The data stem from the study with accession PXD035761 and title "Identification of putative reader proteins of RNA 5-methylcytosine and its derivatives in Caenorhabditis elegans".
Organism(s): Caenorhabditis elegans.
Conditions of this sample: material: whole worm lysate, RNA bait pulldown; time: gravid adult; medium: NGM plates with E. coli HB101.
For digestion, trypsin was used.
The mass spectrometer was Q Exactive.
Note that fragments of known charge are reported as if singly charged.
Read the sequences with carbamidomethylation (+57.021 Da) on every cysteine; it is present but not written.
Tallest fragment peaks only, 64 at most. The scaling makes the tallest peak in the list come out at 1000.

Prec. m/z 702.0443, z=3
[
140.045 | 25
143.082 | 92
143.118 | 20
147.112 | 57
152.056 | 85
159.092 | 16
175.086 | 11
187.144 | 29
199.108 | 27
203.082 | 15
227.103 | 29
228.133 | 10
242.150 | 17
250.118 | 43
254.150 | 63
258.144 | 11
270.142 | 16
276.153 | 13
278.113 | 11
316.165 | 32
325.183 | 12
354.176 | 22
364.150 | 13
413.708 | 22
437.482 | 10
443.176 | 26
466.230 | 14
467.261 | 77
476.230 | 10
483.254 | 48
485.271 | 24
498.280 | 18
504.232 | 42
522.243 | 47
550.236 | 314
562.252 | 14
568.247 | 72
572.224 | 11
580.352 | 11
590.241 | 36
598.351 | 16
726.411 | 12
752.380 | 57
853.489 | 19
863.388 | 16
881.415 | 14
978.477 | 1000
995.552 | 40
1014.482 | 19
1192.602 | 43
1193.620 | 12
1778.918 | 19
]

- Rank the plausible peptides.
  AAAGTILQSVTIPESEFIEK, confident, 99%

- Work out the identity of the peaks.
  978.477,y8
143.082,b2
467.261,b6-H2O
147.112,y1
752.380,y6
1192.602,y10
995.552,b11-H2O
590.241,internal PESEF
227.103,internal PE
199.108,internal PE-CO
443.176,internal PESE
485.271,b6
354.176,b5-H2O
242.150,internal LQ
598.351,b7
881.415,y7
276.153,y2
364.150,internal SEF
726.411,b8
580.352,b7-H2O
258.144,y2-H2O

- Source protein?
  DNA replication licensing factor MCM2 (mcm-2, Q9XXI9), residues 825 to 844.